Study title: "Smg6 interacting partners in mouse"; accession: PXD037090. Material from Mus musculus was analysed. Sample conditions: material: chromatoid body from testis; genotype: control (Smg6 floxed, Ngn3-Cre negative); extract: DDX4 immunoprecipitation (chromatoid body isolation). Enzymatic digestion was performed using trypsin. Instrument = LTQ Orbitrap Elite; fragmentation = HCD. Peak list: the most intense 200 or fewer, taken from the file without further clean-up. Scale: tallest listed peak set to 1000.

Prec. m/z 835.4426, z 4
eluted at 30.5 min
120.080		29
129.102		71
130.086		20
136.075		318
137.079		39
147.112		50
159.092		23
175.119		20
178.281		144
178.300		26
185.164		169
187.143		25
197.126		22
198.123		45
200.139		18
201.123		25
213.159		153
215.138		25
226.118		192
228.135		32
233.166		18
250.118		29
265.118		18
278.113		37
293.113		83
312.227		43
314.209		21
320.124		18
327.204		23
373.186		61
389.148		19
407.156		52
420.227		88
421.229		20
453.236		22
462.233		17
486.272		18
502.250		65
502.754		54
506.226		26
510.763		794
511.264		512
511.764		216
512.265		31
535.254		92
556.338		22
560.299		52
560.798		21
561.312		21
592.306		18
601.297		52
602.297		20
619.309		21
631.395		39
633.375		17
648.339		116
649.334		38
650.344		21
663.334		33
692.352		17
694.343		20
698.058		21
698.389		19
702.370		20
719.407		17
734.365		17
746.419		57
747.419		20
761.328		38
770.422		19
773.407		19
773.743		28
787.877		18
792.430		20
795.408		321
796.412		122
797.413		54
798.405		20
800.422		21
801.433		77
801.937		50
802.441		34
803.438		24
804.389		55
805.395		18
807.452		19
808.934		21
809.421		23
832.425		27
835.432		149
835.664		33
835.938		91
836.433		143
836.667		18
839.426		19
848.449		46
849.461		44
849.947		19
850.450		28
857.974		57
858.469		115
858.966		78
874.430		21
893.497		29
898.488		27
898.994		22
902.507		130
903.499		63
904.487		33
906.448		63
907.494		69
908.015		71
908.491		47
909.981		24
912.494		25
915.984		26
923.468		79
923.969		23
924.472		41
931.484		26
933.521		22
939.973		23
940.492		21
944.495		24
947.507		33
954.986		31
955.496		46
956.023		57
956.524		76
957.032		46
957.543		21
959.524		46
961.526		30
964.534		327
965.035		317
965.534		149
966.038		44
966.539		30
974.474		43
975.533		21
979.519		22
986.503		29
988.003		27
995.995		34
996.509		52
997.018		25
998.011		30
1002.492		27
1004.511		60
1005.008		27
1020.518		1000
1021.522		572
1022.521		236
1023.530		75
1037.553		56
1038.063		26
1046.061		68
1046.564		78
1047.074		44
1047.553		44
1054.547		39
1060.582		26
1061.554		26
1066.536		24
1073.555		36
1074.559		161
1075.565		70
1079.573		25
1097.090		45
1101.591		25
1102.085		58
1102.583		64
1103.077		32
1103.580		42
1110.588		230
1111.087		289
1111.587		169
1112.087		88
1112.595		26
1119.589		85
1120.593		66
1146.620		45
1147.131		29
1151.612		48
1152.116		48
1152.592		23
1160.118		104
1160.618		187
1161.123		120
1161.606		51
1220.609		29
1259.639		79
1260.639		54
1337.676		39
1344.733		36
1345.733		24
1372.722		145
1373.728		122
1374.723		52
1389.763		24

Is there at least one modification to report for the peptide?
Yes. Modification list: carbamidomethylation on C27.

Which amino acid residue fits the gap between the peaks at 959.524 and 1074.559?
Gap 115.035: aspartate (D), residue mass 115.027.

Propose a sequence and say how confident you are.
VIVYRDGVGDGQLKTLVNYEVPQFLDC[Carbamidomethyl]LK
Confidence in the match: 99%

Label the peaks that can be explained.
| m/z | ion |
|---|---|
| 120.080 | imm(F) |
| 129.102 | y1-H2O |
| 130.086 | y1-NH3 |
| 136.075 | imm(Y) |
| 137.079 | imm(Y) M+1 |
| 147.112 | y1 |
| 185.164 | a2 |
| 187.143 | int. TL-CO |
| 197.126 | int. VP |
| 198.123 | int. PQ-CO |
| 213.159 | b2 |
| 215.138 | int. TL |
| 226.118 | int. PQ |
| 250.118 | int. NY-CO |
| 265.118 | int. YE-CO |
| 278.113 | int. NY |
| 293.113 | int. YE |
| 312.227 | b3 |
| 314.209 | int. TLV |
| 327.204 | int. LVN |
| 373.186 | int. PQF |
| 389.148 | int. LDC[Carbamidomethyl] |
| 407.156 | int. NYE |
| 420.227 | y3 |
| 421.229 | y3 M+1 |
| 453.236 | y7-H2O^2+ |
| 462.233 | y7^2+ |
| 486.272 | int. PQFL |
| 502.250 | y8-NH3^2+ |
| 502.754 | y8-NH3^2+ M+1 |
| 506.226 | int. VNYE |
| 510.763 | y8^2+ |
| 511.264 | y8^2+ M+1 |
| 511.764 | y8^2+ M+2 |
| 512.265 | y8^2+ M+3 |
| 535.254 | y4 |
| 560.299 | y9^2+ |
| 560.798 | y9^2+ M+1 |
| 601.297 | int. PQFLD |
| 602.297 | int. PQFLD M+1 |
| 631.395 | b5 |
| 648.339 | y5 |
| 746.419 | b6 |
| 747.419 | b6 M+1 |
| 761.328 | int. PQFLDC[Carbamidomethyl] |
| 792.430 | b15-H2O^2+ |
| 795.408 | y6 |
| 796.412 | y6 M+1 |
| 797.413 | y6 M+2 |
| 801.433 | b15^2+ |
| 801.937 | b15^2+ M+1 |
| 802.441 | b15^2+ M+2 |
| 804.389 | y13-NH3^2+ |
| 857.974 | b16^2+ |
| 858.469 | b16^2+ M+1 |
| 858.966 | b16^2+ M+2 |
| 902.507 | b8 |
| 906.448 | y7-NH3 |
| 923.468 | y7 |
| 924.472 | y7 M+1 |
| 955.496 | y25^3+ |
| 956.023 | b18-NH3^2+ |
| 956.524 | b18-NH3^2+ M+1 |
| 957.032 | b18-NH3^2+ M+2 |
| 959.524 | b9 |
| 964.534 | b18^2+ |
| 965.035 | b18^2+ M+1 |
| 965.534 | b18^2+ M+2 |
| 966.038 | b18^2+ M+3 |
| 1020.518 | y8 |
| 1021.522 | y8 M+1 |
| 1022.521 | y8 M+2 |
| 1023.530 | y8 M+3 |
| 1037.553 | b19-NH3^2+ |
| 1038.063 | b19-NH3^2+ M+1 |
| 1046.061 | b19^2+ |
| 1046.564 | a10 |
| 1074.559 | b10 |
| 1075.565 | b10 M+1 |
| 1101.591 | y9-H2O |
| 1102.085 | b20-NH3^2+ |
| 1102.583 | b20-NH3^2+ M+1 |
| 1103.077 | b20-NH3^2+ M+2 |
| 1103.580 | b20-NH3^2+ M+3 |
| 1110.588 | b20^2+ |
| 1111.087 | b20^2+ M+1 |
| 1111.587 | b20^2+ M+2 |
| 1112.087 | b20^2+ M+3 |
| 1119.589 | y9 |
| 1120.593 | y9 M+1 |
| 1151.612 | b21-NH3^2+ |
| 1152.116 | b21-NH3^2+ M+1 |
| 1160.118 | b21^2+ |
| 1160.618 | b21^2+ M+1 |
| 1161.123 | b21^2+ M+2 |
| 1259.639 | b12 |
| 1260.639 | b12 M+1 |
| 1344.733 | a13 |
| 1345.733 | a13 M+1 |
| 1372.722 | b13 |
| 1373.728 | b13 M+1 |
| 1374.723 | b13 M+2 |